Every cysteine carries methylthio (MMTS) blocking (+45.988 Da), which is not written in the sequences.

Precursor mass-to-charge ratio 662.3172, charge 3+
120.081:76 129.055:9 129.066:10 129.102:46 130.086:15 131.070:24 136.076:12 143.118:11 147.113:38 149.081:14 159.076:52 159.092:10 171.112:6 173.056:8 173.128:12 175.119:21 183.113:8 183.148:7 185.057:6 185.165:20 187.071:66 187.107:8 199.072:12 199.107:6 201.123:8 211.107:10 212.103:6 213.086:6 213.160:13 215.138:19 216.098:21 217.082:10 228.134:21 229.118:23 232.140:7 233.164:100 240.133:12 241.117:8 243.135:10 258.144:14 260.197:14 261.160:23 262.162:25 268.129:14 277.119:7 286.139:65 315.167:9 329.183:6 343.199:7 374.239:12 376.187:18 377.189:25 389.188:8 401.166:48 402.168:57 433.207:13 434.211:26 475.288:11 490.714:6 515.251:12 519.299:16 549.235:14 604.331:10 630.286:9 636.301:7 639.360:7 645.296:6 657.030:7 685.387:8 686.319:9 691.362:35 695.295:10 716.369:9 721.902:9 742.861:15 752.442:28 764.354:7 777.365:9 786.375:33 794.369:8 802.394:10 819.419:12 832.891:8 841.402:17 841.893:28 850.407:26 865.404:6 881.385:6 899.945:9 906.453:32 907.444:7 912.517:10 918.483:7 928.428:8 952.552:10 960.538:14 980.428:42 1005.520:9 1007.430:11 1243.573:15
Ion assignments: y1-H2O+ 129.102, y1-NH3+ 130.086, y1+ 147.113, a2+ 159.076, b2+ 187.071, a3+ 258.144, y2+ 260.197, b3-H2O+ 268.129, b3+ 286.139, VQS internal 315.167, QSL internal 329.183, LQT internal 343.199, y3+ 374.239, y4+ 475.288, y5+ 604.331, y12++ 686.319, y6+ 691.362, y13++ 742.861, y14++ 786.375, y7-NH3+ 802.394, y7+ 819.419, y15-H2O++ 841.402, y15-NH3++ 841.893, y15++ 850.407, y16++ 899.945, y8+ 906.453, b9+ 980.428, y9+ 1005.520, y11+ 1243.573
Best match: DAVQSLQTDVSQSETNLK plus a sodium ion in place of a proton (+21.982 Da), site not determined, probable
Precursor neutral mass: 1983.930 Da

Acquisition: Organism: Marchantia polymorpha. The peptides come from proteins digested with trypsin. Acquisition: HCD on Orbitrap Exploris 480.